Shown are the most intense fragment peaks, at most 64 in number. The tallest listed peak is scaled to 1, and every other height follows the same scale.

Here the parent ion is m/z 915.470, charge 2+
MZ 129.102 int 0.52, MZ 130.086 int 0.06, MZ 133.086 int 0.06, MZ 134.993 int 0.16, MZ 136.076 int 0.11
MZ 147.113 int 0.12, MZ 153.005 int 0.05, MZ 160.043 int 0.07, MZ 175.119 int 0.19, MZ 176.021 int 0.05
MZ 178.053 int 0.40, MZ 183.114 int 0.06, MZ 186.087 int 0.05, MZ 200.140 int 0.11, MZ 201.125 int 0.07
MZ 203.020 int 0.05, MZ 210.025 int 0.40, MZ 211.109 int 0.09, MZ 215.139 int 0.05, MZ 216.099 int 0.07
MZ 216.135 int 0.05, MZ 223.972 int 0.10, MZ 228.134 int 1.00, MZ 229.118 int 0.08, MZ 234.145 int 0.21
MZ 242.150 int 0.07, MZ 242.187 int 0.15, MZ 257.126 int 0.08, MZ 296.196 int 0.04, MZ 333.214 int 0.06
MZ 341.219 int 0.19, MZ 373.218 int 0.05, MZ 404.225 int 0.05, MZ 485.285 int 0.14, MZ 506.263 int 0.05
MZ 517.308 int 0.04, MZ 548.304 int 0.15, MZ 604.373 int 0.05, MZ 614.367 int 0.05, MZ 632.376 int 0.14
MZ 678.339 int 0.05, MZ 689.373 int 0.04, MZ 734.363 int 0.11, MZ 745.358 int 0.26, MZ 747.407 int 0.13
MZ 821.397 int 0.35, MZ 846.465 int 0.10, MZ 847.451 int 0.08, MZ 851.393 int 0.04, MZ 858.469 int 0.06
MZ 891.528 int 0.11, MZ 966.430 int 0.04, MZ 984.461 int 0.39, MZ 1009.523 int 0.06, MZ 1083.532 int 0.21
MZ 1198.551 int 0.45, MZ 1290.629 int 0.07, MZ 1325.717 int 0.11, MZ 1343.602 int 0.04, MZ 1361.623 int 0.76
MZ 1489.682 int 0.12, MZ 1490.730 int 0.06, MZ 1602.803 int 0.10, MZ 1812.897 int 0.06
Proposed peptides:
- LNIKYDVYSGESQVSK, 99%
Modified residues: none | Formula: C81H128N20O28 | Calculated mass: 1828.9207 Da | Share of listed intensity explained: 65% | Bond coverage: 12 of 15 | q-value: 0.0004 | Protein match: Arginine--tRNA ligase, cytoplasmic (YDR341C, Q05506) | Organism: Saccharomyces cerevisiae | Observed mass: 1828.925 Da | Residues the ladder does not order: L1-N2, G10-E11, S12-Q13
What each peak is:
MZ 129.102 int 0.52 assignment y1-H2O, MZ 130.086 int 0.06 assignment y1-NH3, MZ 133.086 int 0.06 assignment unknown, MZ 134.993 int 0.16 assignment unknown, MZ 136.076 int 0.11 assignment Imm-Y
MZ 147.113 int 0.12 assignment y1, MZ 153.005 int 0.05 assignment unknown, MZ 160.043 int 0.07 assignment unknown, MZ 175.119 int 0.19 assignment unknown, MZ 176.021 int 0.05 assignment unknown
MZ 178.053 int 0.40 assignment unknown, MZ 183.114 int 0.06 assignment unknown, MZ 186.087 int 0.05 assignment unknown, MZ 200.140 int 0.11 assignment a2, MZ 201.125 int 0.07 assignment unknown
MZ 203.020 int 0.05 assignment unknown, MZ 210.025 int 0.40 assignment unknown, MZ 211.109 int 0.09 assignment b2-NH3, MZ 215.139 int 0.05 assignment unknown, MZ 216.099 int 0.07 assignment internal SQ
MZ 216.135 int 0.05 assignment y2-H2O, MZ 223.972 int 0.10 assignment unknown, MZ 228.134 int 1.00 assignment b2, MZ 229.118 int 0.08 assignment unknown, MZ 234.145 int 0.21 assignment y2
MZ 242.150 int 0.07 assignment unknown, MZ 242.187 int 0.15 assignment internal IK, MZ 257.126 int 0.08 assignment unknown, MZ 296.196 int 0.04 assignment unknown, MZ 333.214 int 0.06 assignment y3
MZ 341.219 int 0.19 assignment b3, MZ 373.218 int 0.05 assignment unknown, MZ 404.225 int 0.05 assignment unknown, MZ 485.285 int 0.14 assignment unknown, MZ 506.263 int 0.05 assignment internal KYDV
MZ 517.308 int 0.04 assignment unknown, MZ 548.304 int 0.15 assignment y5, MZ 604.373 int 0.05 assignment unknown, MZ 614.367 int 0.05 assignment b5-H2O, MZ 632.376 int 0.14 assignment b5
MZ 678.339 int 0.05 assignment unknown, MZ 689.373 int 0.04 assignment unknown, MZ 734.363 int 0.11 assignment y7, MZ 745.358 int 0.26 assignment y13^2, MZ 747.407 int 0.13 assignment b6
MZ 821.397 int 0.35 assignment y8, MZ 846.465 int 0.10 assignment b7, MZ 847.451 int 0.08 assignment unknown, MZ 851.393 int 0.04 assignment unknown, MZ 858.469 int 0.06 assignment unknown
MZ 891.528 int 0.11 assignment unknown, MZ 966.430 int 0.04 assignment unknown, MZ 984.461 int 0.39 assignment y9, MZ 1009.523 int 0.06 assignment b8, MZ 1083.532 int 0.21 assignment y10
MZ 1198.551 int 0.45 assignment y11, MZ 1290.629 int 0.07 assignment unknown, MZ 1325.717 int 0.11 assignment unknown, MZ 1343.602 int 0.04 assignment y12-H2O, MZ 1361.623 int 0.76 assignment y12
MZ 1489.682 int 0.12 assignment unknown, MZ 1490.730 int 0.06 assignment unknown, MZ 1602.803 int 0.10 assignment y14, MZ 1812.897 int 0.06 assignment unknown

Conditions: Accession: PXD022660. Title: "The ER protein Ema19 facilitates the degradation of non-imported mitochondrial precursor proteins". Species in the dataset: Chlamydomonas reinhardtii and Saccharomyces cerevisiae. Conditions of this sample: material: cell lysate; medium: full medium with 2% glucose; extract: GFP-Trap co-immunoprecipitation, on-bead tryptic digest. The protease here was trypsin. Analysis was carried out on Q Exactive HF. Note that fragments of known charge are reported as if singly charged.